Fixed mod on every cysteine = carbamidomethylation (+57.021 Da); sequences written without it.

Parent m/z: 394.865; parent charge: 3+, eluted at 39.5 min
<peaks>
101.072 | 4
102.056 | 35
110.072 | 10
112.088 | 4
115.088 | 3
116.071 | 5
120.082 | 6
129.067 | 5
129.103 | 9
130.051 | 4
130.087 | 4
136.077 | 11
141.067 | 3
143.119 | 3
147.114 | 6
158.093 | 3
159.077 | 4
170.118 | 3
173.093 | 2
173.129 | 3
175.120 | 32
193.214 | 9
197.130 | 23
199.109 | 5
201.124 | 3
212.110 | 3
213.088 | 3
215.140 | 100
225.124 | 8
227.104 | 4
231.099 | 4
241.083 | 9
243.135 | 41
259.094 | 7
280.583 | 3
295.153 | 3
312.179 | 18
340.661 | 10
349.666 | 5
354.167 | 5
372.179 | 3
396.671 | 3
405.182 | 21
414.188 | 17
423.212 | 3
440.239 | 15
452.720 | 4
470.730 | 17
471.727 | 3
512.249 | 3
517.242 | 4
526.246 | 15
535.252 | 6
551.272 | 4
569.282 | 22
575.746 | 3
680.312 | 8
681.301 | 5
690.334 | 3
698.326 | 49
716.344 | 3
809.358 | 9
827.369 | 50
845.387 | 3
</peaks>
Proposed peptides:
- LQ[Deamidated]LEEEQHR [0.99]
Elemental formula: C49H79N15O19; Intensity explained: 79%; Bonds covered: 8 of 8; Protein match: Periplakin (PPL, O60437); Organism: Homo sapiens; Neutral mass: 1181.573 Da
Fragment assignments:
immonium Q: 101.072
immonium E: 102.056
immonium H: 110.072
immonium R-NH3: 112.088
y1-NH3: 158.093
y1: 175.120
y3-NH3 2+: 212.110
a2: 215.140
b2-H2O: 225.124
internal-EE-CO: 231.099
internal-EE-H2O: 241.083
b2: 243.135
internal-EE: 259.094
y2-NH3: 295.153
y2: 312.179
y5-H2O 2+: 340.661
y5 2+: 349.666
internal-Q[Deamidated]LE-H2O: 354.167
internal-Q[Deamidated]LE: 372.179
y6-H2O 2+: 405.182
y6 2+: 414.188
y3-NH3: 423.212
y3: 440.239
y7 2+: 470.730
y8-H2O 2+: 526.246
y8 2+: 535.252
y4-H2O: 551.272
y4: 569.282
y5-H2O: 680.312
y5-NH3: 681.301
y5: 698.326
y6-H2O: 809.358
y6: 827.369

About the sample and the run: Organism(s): Homo sapiens. Digestion was done with trypsin. Method used for fragmentation: HCD.